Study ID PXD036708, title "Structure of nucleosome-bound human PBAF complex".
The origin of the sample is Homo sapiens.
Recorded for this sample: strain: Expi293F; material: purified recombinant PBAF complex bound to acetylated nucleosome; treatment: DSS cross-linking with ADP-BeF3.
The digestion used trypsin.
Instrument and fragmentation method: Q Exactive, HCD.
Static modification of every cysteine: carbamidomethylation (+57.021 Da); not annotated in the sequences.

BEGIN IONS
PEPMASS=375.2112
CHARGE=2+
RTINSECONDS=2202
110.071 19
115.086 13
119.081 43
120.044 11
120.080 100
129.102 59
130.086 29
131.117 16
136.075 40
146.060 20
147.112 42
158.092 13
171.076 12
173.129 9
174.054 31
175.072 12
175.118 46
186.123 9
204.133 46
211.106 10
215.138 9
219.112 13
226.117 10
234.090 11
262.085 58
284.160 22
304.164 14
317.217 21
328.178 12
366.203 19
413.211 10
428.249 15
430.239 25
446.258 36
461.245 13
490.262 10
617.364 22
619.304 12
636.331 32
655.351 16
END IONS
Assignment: GFVLEGK (confidence 75%)
Fragment assignments: 120.080 imm F; 129.102 y1-18; 130.086 y1-17; 147.112 y1; 186.123 y2-18; 204.133 y2; 304.164 b3; 366.203 parent-18^2; 428.249 y4-18; 446.258 y4